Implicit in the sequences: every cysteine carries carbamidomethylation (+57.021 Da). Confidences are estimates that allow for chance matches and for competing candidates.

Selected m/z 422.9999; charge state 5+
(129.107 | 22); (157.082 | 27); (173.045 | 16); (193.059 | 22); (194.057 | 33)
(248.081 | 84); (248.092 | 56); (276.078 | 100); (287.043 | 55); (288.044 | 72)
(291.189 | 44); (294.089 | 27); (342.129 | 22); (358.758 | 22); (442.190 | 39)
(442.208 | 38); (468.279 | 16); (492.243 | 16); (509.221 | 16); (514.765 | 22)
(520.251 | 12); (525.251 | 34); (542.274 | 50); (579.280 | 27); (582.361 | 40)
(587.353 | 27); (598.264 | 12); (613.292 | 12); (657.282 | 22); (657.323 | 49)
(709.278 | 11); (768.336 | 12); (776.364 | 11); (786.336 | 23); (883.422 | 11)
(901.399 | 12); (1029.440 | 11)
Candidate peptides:
* KQEETQRQEAPEDTHER: 90%
Modified residues: none | Calculated mass: 2109.9675 Da | Share of listed intensity explained: 29% | Organism: Helicobacter pylori | Neutral mass: 2109.963 Da | Residues whose order the peaks leave open: K1-Q8, T14-R17
Peak assignments: {"342.129": "internal-PED", "442.190": "y7^2", "442.208": "b7-NH3^2", "514.765": "b8^2", "525.251": "y4-NH3", "542.274": "y4", "579.280": "b9^2", "657.282": "y5", "709.278": "internal-PEDTHE", "768.336": "y6-H2O", "776.364": "b13-H2O^2", "786.336": "y6", "883.422": "b7-NH3"}

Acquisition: Conditions of this sample: organism: Helicobacter pylori. The protease here was trypsin.